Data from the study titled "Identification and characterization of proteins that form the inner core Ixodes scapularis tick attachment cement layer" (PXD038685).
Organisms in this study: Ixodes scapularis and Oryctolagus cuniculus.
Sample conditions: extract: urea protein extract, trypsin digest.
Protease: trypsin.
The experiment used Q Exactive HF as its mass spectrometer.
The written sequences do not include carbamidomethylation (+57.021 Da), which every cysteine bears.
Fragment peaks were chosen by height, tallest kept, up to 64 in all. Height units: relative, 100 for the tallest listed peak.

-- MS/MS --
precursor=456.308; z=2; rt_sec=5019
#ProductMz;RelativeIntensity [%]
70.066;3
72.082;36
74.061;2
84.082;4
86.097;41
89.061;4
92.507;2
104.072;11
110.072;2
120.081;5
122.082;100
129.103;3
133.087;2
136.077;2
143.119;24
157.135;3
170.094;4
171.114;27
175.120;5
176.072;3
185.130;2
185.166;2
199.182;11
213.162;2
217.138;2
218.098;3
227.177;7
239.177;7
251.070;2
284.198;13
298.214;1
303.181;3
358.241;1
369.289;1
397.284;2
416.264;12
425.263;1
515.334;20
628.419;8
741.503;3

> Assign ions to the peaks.
72.082,V immonium
86.097,L/I immonium
143.119,a2
157.135,AL-CO internal
171.114,b2
175.120,y1
185.130,AL internal
185.166,LV-CO internal
199.182,LL-CO internal
213.162,LV internal
227.177,LL internal
284.198,b3
298.214,ALL internal
303.181,y2
369.289,a4
397.284,b4
416.264,y3
515.334,y4
628.419,y5
741.503,y6

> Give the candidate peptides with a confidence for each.
VALLVIQR
Confidence: probable
Alternative assignments: GLILVLGAR (unlikely)
More than one sequence is compatible with the scan.

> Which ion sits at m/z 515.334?
It is y4 at m/z 515.334: the last 4 residues (VIQR), charge 1+.

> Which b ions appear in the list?
b2, b3 and b4.

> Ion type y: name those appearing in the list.
y1, y2, y3, y4, y5 and y6.